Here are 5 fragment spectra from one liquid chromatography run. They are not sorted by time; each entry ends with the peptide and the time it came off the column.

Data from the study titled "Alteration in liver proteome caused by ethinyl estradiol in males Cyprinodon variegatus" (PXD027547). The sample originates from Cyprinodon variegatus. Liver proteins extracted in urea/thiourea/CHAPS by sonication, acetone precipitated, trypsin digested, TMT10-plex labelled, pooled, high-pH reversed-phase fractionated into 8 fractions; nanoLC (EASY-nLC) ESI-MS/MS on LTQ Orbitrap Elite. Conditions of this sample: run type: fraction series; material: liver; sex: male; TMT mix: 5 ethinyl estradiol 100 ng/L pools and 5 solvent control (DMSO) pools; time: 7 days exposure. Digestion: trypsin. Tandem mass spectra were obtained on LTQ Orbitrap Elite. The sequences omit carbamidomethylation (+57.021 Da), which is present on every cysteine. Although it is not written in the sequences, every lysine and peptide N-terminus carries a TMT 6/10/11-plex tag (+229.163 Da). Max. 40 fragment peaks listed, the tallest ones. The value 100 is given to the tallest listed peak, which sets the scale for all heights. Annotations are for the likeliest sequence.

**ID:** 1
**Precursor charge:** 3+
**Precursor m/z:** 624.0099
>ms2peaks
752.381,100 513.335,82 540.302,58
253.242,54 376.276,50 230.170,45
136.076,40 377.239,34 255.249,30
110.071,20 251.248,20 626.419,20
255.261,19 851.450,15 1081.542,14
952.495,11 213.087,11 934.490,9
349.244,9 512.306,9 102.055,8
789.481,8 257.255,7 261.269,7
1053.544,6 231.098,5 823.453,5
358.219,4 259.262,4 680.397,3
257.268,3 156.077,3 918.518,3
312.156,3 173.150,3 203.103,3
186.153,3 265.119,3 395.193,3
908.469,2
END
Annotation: {"102.055": "Imm-E", "110.071": "Imm-H", "136.076": "Imm-Y", "203.103": "int(TE-CO)", "213.087": "int(PD)", "230.170": "cleaved tag", "231.098": "int(TE)", "312.156": "int(PDV)", "349.244": "a1", "376.276": "y1", "377.239": "b1", "512.306": "a2", "513.335": "y2", "540.302": "b2", "626.419": "y3", "752.381": "b4", "789.481": "y4", "823.453": "a5", "851.450": "b5", "918.518": "y5", "934.490": "b6-H2O", "952.495": "b6", "1053.544": "a7", "1081.542": "b7"}
Shortlist:
#1 FYPDVTEYLHK [confident, 99%]
Recorded at 138.6 min

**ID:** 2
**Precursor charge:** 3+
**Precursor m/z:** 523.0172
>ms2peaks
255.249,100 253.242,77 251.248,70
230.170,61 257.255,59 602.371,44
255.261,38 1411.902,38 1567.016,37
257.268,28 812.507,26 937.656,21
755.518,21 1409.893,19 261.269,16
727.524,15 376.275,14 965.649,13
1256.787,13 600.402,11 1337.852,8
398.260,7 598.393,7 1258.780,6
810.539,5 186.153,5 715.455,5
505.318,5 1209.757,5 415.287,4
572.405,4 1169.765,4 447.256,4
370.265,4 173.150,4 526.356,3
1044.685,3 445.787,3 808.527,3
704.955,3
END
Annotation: {"230.170": "cleaved tag", "370.265": "a2", "376.275": "y1", "398.260": "b2", "505.318": "y2", "602.371": "y3", "715.455": "y4", "727.524": "a3", "755.518": "b3", "812.507": "y5", "937.656": "a5", "965.649": "b5", "1169.765": "y6", "1567.016": "precursor"}
Shortlist:
#1 PAKPLPEK [probable, 90%]
Recorded at 72.3 min

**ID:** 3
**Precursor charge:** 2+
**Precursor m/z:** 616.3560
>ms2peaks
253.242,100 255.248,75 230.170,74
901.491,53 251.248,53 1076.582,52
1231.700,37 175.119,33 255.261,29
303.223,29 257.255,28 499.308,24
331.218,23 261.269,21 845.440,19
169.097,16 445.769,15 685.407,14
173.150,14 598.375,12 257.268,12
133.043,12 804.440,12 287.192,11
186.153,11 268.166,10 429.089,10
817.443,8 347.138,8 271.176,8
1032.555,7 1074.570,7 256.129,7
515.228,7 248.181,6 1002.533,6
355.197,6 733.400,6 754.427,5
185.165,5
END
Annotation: {"133.043": "Imm-C(cam)", "175.119": "y1", "230.170": "cleaved tag", "268.166": "int(PAV)", "271.176": "y2-NH3", "303.223": "a1", "331.218": "b1", "347.138": "int(VSC)", "355.197": "int(PAVS)", "499.308": "b3", "515.228": "int(PAVSC)", "598.375": "b4", "685.407": "b5", "733.400": "y6", "804.440": "y7", "817.443": "a6", "845.440": "b6", "901.491": "y8", "1231.700": "precursor"}
Shortlist:
#1 TPAVSCVIR [confident, 99%]
Recorded at 81.8 min

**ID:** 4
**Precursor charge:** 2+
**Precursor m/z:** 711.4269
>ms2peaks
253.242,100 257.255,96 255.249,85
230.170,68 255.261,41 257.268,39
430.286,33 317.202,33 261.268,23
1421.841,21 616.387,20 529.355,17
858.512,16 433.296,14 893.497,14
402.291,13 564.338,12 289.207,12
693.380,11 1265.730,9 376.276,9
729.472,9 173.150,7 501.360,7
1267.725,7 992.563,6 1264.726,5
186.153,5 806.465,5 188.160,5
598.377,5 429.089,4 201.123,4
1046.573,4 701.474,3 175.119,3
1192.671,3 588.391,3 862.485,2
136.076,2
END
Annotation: {"230.170": "cleaved tag", "289.207": "a1", "317.202": "b1", "376.276": "y1", "402.291": "a2", "430.286": "b2", "433.296": "y2", "501.360": "a3", "529.355": "b3", "564.338": "y3", "588.391": "a4", "598.377": "b4-H2O", "616.387": "b4", "693.380": "y4", "701.474": "a5", "729.472": "b5", "806.465": "y5", "858.512": "b6", "893.497": "y6", "992.563": "y7", "1046.573": "b8", "1421.841": "precursor"}
Shortlist:
#1 SLVSLEMGK [confident, 99%]
Recorded at 120.6 min

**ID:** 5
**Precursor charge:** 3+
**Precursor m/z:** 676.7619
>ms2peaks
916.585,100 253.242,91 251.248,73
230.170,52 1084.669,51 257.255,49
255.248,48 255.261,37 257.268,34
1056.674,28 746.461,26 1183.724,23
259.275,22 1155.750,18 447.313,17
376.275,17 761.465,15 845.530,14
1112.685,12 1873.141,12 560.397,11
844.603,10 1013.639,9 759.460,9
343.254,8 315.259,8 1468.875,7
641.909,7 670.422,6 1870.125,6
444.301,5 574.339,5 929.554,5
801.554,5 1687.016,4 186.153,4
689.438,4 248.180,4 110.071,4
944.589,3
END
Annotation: {"230.170": "cleaved tag", "315.259": "a1", "343.254": "b1", "376.275": "y1", "444.301": "b2", "447.313": "y2", "560.397": "y3", "574.339": "int(TKD)", "641.909": "b8^2+", "670.422": "b9^2+", "689.438": "y4", "746.461": "y5", "801.554": "b3", "845.530": "y6", "916.585": "b4", "944.589": "y7", "1013.639": "b5", "1056.674": "a6", "1084.669": "b6", "1112.685": "y9", "1468.875": "b10"}
Shortlist:
#1 LTKDPAVVGELAK [confident, 99%]
Recorded at 110.6 min